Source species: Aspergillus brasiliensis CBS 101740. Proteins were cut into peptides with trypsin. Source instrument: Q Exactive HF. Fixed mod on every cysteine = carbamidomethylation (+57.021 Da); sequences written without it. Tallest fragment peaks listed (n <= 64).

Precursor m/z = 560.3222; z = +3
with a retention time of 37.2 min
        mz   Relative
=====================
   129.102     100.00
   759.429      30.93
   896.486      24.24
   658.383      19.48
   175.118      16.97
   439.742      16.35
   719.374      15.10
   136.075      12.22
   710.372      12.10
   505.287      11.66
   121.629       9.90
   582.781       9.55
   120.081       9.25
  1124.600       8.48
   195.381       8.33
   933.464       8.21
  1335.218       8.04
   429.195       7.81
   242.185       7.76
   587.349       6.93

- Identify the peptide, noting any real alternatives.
  LKEALDIHTAAVIER
Chance of being right: 0.99
Other possibilities: none found

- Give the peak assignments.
    175.118 y1
  587.349 y5
  658.383 y6
  759.429 y7
  896.486 y8
  505.287 y9^2+
  1124.600 y10
  719.374 y13^2+
  242.185 b2
  439.742 y8-H2O^2+
  710.372 y13-H2O^2+
  429.195 int(EALD)

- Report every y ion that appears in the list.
  y1, y5, y6, y7, y8, y9, y10 and y13.